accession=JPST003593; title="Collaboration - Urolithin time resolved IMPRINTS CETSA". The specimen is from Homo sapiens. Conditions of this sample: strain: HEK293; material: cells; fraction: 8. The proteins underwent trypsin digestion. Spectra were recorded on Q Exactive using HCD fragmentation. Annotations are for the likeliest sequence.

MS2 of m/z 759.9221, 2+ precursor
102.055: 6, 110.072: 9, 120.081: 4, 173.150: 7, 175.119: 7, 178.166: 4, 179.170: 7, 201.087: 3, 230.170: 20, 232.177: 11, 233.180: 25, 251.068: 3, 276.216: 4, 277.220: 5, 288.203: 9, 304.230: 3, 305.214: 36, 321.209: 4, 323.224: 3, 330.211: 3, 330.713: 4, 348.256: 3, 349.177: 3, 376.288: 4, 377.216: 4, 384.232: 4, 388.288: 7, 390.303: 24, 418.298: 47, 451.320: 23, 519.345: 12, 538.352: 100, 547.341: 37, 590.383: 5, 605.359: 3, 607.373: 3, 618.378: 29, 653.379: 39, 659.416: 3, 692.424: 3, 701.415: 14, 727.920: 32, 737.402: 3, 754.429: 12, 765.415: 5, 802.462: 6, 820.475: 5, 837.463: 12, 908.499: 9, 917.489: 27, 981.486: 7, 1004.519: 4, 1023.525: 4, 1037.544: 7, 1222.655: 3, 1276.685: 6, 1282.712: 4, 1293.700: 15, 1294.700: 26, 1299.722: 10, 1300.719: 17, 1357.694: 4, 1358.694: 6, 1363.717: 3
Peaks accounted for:
mz,ion
451.320,y1 +K[TMTpro]
538.352,y2 +S
653.379,y3 +N[Deamidated]
754.429,y4 +T
418.298,b1 +[TMTpro]-L
547.341,b2 +E
618.378,b3 +A
765.415,b4 +M[Oxidation]
981.486,b6 +TN[Deamidated]
737.402,y4-NH3
837.463,y5-CH4SO
908.499,y6-CH4SO
1037.544,y7-CH4SO
701.415,b4-CH4SO
802.462,b5-CH4SO
917.489,b6-CH4SO
1004.519,b7-CH4SO
390.303,a1
519.345,a2
590.383,a3
727.920,precursor-CH4SO++
201.087,int(EA)
102.055,immonium E
305.214,tag ion
Leading candidate: [TMTpro]-LEAM[Oxidation]TN[Deamidated]SK[TMTpro]
Confidence: secure
Molecular formula: C52[13C]14H113N11[15N]4O22S
Species: Homo sapiens
Order taken from the database: none